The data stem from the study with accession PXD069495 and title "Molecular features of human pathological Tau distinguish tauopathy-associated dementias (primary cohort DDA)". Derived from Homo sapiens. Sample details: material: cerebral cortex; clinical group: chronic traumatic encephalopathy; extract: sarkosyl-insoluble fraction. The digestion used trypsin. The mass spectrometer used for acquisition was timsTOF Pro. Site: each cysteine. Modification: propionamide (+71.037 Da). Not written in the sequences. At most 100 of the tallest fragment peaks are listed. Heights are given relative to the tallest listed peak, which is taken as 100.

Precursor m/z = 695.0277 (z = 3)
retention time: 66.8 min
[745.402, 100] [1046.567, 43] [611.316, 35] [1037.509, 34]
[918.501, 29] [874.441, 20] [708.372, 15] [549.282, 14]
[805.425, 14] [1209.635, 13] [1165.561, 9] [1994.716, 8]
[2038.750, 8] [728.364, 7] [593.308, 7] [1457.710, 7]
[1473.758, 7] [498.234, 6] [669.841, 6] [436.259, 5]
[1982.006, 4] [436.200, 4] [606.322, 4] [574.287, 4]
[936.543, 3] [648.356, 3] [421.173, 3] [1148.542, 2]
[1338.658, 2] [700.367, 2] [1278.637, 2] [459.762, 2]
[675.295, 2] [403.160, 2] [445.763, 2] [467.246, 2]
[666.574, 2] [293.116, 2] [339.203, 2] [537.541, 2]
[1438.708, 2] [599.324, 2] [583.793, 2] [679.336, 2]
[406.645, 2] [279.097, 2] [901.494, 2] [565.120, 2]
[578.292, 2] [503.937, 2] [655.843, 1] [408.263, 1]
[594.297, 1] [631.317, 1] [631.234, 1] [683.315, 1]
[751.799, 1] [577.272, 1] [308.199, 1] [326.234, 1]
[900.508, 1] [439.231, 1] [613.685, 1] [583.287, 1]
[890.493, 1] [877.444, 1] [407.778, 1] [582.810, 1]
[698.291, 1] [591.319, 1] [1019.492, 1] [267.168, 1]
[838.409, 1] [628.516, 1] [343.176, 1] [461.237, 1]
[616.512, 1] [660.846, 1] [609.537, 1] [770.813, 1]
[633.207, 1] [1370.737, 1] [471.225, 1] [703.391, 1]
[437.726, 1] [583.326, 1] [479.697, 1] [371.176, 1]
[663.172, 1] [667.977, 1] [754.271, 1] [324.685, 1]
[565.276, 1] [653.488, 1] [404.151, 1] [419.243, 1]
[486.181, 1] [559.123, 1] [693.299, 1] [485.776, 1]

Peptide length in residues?
17 amino acid residues.

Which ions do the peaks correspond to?
745.402	y6
1046.567	b9
611.316	b5
1037.509	y8
918.501	b8
874.441	y7
708.372	b6
549.282	y4
805.425	b7
1209.635	b10
1165.561	y9
728.364	y6-NH3
593.308	b5-H2O
498.234	b4
669.841	b11 2+
436.259	PPIQ internal
436.200	y3
574.287	y9-H2O 2+
648.356	y5
421.173	QYE internal
1148.542	y9-NH3
1338.658	b11
1278.637	y10
459.762	b8 2+
403.160	QYE-H2O internal
293.116	YE internal
339.203	PIQ internal
599.324	PPIQY internal
583.793	y9 2+ isotope
901.494	b8-NH3
594.297	b5-NH3
631.317	y5-NH3
308.199	LPP internal
900.508	b8-H2O
583.287	y9 2+
1019.492	y8-H2O
437.726	y7 2+

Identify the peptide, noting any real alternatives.
1. ERPDLPPIQYEPVLCSR [99%]

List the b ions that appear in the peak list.
b4, b5, b6, b7, b8, b9, b10 and b11.